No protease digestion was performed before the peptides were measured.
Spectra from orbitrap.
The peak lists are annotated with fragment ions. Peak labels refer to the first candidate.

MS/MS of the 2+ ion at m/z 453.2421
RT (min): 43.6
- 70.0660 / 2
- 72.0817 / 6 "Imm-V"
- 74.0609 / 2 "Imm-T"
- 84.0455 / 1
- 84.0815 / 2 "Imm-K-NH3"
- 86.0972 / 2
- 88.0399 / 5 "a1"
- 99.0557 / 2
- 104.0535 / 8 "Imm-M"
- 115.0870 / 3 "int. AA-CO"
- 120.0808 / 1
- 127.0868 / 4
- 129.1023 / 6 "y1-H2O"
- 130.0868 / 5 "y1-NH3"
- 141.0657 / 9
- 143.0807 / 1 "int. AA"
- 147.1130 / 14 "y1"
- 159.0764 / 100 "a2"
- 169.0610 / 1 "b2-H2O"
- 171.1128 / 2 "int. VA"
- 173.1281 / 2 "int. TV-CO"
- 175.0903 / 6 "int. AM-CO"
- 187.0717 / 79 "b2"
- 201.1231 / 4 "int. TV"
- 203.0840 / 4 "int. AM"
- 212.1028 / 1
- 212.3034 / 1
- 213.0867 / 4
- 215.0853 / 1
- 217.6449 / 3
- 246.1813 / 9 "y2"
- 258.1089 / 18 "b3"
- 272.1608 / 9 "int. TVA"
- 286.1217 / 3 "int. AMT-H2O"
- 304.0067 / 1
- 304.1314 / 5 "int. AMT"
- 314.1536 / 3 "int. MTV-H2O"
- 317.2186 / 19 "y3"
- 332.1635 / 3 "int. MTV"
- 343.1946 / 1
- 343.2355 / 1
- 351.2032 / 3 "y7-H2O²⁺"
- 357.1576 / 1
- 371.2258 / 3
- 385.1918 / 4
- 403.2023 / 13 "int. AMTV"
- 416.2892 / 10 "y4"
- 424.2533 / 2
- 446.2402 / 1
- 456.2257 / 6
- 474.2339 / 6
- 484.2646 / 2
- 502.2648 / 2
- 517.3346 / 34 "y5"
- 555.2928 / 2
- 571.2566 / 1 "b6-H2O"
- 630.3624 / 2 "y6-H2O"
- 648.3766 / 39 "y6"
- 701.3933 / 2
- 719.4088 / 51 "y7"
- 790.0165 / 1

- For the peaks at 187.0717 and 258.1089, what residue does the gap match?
  A gap of 71.0372 fits alanine (A), residue mass 71.0371.

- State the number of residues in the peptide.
  It contains 9 residues.

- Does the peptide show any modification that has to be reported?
  No.

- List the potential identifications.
  DAAMTVAVK
Match confidence: 0.99

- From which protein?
  Mast/stem cell growth factor receptor Kit (KIT, P10721), residues 615 to 623.

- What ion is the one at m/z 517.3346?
  Ion y5 is the peak at m/z 517.3346: the last 5 residues (TVAVK), charge 1+.

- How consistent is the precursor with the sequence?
  The calculated value is m/z 453.2417, and the resulting error is +0.9 ppm.